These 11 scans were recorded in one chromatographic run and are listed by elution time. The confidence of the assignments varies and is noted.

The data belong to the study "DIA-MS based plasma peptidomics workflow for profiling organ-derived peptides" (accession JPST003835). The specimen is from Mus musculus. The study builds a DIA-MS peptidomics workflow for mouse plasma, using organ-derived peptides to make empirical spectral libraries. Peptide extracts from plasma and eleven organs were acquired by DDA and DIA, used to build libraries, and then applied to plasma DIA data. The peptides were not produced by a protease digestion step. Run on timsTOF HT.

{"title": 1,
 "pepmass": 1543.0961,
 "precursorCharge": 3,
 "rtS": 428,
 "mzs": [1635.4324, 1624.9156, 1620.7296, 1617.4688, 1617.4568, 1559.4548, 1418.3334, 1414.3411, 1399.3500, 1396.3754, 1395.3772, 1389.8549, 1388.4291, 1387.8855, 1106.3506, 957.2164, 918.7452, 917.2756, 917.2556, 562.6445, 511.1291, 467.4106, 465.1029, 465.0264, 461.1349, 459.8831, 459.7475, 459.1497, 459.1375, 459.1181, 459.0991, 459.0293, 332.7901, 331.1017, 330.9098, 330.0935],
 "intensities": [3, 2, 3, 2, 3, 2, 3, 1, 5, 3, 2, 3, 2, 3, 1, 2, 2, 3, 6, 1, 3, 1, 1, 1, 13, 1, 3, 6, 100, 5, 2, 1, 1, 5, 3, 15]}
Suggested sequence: unknown

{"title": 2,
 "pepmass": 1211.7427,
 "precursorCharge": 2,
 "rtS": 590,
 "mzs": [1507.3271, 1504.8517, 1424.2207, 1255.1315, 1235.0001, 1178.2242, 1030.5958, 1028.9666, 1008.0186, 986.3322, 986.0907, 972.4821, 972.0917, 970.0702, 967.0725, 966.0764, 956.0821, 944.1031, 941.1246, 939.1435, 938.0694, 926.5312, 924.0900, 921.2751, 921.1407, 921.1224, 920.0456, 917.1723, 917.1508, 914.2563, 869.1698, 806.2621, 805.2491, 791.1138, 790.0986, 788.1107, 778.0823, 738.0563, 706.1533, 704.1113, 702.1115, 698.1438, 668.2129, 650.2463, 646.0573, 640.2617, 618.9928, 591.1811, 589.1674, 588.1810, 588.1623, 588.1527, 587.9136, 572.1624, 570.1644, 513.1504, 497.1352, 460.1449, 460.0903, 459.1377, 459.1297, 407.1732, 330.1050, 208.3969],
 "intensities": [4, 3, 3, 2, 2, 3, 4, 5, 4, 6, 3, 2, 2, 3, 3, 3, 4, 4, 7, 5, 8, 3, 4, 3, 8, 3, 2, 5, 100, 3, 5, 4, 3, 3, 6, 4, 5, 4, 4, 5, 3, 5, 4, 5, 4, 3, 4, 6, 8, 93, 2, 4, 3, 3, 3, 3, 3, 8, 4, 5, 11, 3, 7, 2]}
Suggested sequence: no reliable match

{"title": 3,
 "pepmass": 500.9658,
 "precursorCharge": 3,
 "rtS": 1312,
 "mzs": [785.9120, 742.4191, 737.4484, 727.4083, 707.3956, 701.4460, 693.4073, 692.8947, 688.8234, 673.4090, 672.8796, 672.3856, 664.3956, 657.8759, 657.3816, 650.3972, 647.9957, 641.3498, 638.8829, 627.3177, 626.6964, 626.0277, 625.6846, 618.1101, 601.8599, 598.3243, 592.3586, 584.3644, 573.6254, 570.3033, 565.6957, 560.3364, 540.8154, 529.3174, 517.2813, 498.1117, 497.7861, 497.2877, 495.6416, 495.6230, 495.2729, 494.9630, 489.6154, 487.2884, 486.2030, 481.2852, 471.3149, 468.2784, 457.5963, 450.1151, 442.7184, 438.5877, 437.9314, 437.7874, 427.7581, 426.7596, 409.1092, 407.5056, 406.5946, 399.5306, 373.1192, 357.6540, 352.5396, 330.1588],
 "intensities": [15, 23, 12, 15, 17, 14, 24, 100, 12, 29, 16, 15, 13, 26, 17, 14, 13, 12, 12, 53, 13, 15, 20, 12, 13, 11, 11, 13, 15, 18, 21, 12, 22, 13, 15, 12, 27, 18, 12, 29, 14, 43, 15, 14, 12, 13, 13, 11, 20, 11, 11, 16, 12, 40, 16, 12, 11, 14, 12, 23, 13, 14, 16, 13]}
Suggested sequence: VANRGEIAIRVFR (25%); something else (75%)
Peak identities: y7 2+ 437.7874 | p-H2O 3+ 494.9630 | b10 2+ 540.8154 | y4-NH3 560.3364 | b6 627.3177 | y11-NH3 2+ 657.3816 | y5-NH3 673.4090 | y12-NH3 2+ 692.8947

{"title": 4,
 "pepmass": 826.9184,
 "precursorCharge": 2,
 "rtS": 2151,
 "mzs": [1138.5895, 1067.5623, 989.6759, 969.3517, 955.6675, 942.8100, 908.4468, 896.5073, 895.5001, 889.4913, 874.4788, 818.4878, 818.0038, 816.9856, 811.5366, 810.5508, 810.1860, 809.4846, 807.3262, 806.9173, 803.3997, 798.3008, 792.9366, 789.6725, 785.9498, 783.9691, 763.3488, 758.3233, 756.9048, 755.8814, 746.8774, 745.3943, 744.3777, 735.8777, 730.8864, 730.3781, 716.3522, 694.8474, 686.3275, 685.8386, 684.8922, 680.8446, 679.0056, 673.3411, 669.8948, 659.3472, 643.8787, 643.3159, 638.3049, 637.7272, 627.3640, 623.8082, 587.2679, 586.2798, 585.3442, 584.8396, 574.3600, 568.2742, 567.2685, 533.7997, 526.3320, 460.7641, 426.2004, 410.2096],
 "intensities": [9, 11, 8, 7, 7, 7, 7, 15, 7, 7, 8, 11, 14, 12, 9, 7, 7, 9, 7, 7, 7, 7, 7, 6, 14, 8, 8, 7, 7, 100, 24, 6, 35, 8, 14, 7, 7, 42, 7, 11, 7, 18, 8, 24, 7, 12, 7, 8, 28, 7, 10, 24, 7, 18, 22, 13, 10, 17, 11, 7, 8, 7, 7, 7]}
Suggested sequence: AAPTSSAGDGFKANLVF (98%)
Peak identities: b5-H2O 410.2096 | b7-H2O 568.2742 | b7 586.2798 | b14 2+ 638.3049 | b8 643.3159 | b15-H2O 2+ 685.8386 | b15-NH3 2+ 686.3275 | b15 2+ 694.8474 | b16-NH3 2+ 735.8777 | b16 2+ 744.3777 | y15-H2O 2+ 746.8774 | y15 2+ 755.8814 | b9 758.3233 | y8 895.5001 | y10 1067.5623 | y11 1138.5895

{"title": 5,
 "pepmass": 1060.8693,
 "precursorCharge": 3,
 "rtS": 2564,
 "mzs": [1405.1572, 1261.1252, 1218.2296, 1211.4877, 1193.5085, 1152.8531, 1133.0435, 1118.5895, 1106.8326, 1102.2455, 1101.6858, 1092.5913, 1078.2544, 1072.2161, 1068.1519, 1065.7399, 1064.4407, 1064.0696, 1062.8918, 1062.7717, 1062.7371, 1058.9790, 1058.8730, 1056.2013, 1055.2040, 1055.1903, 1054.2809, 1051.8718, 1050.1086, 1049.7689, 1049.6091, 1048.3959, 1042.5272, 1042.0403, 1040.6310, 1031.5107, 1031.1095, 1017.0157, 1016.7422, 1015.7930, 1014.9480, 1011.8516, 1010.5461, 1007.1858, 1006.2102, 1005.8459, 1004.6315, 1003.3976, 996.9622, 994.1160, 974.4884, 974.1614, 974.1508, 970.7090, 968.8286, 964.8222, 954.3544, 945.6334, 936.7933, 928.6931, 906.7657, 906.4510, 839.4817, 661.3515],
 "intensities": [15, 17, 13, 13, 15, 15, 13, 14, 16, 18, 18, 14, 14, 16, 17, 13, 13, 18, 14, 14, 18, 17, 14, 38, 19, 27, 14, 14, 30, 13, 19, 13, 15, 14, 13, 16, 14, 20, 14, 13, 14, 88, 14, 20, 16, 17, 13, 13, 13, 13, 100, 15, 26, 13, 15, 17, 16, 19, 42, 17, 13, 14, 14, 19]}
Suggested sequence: no peptide assigned

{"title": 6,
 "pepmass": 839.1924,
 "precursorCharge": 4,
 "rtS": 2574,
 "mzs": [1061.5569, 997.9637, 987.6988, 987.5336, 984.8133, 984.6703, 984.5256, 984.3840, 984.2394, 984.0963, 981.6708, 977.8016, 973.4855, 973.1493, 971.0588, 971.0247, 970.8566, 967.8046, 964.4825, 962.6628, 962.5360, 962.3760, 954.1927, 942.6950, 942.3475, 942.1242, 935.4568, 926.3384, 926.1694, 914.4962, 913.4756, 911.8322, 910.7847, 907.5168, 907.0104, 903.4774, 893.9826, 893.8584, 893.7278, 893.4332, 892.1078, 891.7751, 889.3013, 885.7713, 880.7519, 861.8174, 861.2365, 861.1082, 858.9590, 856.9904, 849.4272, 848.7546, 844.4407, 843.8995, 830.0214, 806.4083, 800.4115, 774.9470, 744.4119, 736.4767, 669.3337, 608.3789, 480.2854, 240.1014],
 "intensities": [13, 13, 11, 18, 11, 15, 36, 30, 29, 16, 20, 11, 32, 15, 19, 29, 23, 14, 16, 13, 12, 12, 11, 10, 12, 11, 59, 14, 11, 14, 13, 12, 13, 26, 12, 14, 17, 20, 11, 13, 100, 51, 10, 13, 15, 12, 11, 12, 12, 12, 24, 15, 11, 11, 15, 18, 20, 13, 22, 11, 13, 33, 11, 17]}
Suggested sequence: no confident match

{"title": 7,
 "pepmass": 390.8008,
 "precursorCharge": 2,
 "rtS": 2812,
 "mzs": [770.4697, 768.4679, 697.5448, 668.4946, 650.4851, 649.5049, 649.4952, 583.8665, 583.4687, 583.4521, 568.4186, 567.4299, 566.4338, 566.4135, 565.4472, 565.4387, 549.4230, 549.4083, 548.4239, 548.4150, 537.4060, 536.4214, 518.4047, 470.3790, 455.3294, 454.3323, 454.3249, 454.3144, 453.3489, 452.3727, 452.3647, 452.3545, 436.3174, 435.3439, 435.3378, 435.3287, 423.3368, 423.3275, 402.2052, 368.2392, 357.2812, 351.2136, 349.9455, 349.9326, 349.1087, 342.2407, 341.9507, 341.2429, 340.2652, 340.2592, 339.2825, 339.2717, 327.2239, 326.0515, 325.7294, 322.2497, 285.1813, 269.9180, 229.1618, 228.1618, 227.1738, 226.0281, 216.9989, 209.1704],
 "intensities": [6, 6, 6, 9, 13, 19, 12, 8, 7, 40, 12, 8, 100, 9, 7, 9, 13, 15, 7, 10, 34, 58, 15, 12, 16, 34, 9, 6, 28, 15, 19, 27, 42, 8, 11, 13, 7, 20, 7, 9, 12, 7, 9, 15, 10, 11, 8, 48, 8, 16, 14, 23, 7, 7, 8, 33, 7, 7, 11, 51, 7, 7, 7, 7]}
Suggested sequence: no reliable match

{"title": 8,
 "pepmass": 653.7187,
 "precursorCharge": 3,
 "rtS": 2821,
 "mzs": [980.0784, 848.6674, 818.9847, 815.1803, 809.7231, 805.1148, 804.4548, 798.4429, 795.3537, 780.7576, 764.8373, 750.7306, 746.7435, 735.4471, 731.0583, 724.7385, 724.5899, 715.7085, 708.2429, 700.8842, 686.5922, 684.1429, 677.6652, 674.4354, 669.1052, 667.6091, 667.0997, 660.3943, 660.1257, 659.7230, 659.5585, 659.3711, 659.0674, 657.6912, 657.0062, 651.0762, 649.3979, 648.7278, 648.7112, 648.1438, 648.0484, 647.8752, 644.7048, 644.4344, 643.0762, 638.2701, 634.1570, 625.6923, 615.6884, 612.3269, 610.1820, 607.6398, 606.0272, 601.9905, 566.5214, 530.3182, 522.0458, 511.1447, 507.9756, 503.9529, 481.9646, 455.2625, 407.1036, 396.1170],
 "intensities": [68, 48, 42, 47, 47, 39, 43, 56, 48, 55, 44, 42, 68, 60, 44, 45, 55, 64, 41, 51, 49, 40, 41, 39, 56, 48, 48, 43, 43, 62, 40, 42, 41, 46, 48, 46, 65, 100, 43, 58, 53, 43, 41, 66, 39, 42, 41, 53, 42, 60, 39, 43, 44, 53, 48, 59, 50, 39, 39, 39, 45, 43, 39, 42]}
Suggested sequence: unidentified

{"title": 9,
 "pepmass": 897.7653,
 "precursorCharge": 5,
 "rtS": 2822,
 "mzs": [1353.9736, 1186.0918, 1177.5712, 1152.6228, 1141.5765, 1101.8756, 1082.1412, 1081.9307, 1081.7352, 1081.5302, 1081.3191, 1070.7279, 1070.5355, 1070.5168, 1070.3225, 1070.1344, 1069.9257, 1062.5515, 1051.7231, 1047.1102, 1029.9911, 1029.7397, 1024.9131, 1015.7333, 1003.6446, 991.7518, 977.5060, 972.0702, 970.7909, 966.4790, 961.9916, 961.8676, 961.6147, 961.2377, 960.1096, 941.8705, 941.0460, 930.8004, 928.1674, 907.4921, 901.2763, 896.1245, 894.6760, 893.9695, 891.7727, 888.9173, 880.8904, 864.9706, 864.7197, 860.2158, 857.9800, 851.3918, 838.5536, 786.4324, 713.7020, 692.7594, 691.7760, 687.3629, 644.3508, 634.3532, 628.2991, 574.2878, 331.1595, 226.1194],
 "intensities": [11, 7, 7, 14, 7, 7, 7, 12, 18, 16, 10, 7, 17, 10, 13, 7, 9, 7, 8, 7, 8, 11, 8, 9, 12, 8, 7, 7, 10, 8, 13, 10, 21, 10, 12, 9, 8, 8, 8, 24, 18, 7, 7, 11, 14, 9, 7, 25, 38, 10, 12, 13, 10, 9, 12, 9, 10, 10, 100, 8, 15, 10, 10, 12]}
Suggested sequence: unidentified

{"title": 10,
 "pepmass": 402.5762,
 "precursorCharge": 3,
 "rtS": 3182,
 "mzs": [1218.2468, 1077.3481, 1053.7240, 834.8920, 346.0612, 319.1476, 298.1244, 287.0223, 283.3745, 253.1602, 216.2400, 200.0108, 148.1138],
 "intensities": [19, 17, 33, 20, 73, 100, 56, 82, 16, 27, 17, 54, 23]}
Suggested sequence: IATVMGKIFAVG-[-0.9840] (40%); something else (60%)
Peak identities: none made

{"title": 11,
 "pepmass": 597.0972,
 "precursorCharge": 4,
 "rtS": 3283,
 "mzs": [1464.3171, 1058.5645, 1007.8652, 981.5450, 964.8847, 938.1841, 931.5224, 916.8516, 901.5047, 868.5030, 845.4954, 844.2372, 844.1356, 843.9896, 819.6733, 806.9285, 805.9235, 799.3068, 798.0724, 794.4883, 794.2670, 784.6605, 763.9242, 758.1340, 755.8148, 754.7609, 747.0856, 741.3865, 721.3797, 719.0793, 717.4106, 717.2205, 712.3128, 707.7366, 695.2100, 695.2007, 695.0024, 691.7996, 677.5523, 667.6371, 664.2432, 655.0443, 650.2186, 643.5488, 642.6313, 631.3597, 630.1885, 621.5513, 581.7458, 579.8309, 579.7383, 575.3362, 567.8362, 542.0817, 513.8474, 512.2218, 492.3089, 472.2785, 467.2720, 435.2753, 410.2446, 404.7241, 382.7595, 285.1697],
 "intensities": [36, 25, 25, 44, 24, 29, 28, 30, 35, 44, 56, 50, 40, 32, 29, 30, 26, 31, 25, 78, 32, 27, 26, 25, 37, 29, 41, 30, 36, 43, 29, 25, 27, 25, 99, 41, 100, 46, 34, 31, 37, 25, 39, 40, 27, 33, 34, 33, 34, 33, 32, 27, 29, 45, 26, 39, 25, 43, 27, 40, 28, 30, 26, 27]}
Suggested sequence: unassigned